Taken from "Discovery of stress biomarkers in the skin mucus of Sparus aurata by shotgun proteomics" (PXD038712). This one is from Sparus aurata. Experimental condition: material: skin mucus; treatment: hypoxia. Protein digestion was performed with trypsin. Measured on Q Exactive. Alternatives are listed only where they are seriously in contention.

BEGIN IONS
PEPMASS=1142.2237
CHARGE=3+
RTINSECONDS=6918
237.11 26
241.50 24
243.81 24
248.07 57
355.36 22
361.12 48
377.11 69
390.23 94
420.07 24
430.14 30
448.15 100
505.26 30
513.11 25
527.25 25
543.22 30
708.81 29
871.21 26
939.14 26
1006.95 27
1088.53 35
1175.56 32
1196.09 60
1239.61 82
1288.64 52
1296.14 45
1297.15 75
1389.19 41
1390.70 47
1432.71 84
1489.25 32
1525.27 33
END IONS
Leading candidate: SC[+57.0215]EALSSVLSSQSSSLRELDLSNNNLQDSGVK (unlikely); else SC[+57.0215]EALSSVISSQSSSLRELDLSNNNLQDSGVK (unlikely); else SC[+57.0215]EALSSVLSSQSSSLREIDLSNNNLQDSGVK (unlikely)
The I/L forms fit the peaks equally well.
Fragment annotation for the leading candidate:
ion	m/z
b2	248.07
internal C[+57.0215]EA	361.12
b3	377.11
y4	390.23
b4-H2O	430.14
b4	448.15
y5	505.26
b5-H2O	543.22
y10	1088.53
y11	1175.56
y22++	1196.09
y23++	1239.61
y12	1288.64
y24++	1296.14
y26++	1389.19
y27++	1432.71
y28++	1489.25